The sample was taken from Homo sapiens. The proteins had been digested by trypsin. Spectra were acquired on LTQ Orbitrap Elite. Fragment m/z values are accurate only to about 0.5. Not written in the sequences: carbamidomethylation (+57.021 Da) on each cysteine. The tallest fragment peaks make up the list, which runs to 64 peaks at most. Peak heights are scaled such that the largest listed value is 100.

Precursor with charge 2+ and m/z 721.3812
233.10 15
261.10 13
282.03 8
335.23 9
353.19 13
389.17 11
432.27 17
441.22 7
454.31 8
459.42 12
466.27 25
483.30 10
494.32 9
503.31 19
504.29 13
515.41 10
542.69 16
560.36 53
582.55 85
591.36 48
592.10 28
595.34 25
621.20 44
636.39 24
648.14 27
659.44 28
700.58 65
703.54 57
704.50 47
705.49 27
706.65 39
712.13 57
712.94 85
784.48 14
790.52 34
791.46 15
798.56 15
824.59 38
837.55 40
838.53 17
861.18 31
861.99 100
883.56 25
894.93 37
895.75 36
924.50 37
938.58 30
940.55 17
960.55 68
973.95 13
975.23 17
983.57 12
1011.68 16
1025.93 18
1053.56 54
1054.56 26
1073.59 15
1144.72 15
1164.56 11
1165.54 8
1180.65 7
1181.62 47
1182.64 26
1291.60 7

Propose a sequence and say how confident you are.
FLQDTIEEMALK(+4.03)
How sure: confident
Alternative assignments: none close

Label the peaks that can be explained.
precursor-H2O^2+ (712.13), y9 (1053.56), y10^2+ (591.36), y10 (1181.62), y7 (837.55), y8 (938.58), y11^2+ (648.14), y9 iso1 (1054.56), y10 iso1 (1182.64), y4 (466.27), y5 (595.34), y7 iso1 (838.53), a2 (233.10), b2 (261.10), y10-NH3 (1164.56), b3 (389.17), y3 (335.23), y10-NH3 iso1 (1165.54), b11 (1291.60)

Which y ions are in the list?
y3, y4, y5, y7, y8, y9, y10 and y11.

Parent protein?
Mitochondrial proton/calcium exchanger protein (LETM1, O95202), residues 263 to 274.

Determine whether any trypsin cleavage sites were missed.
No, none.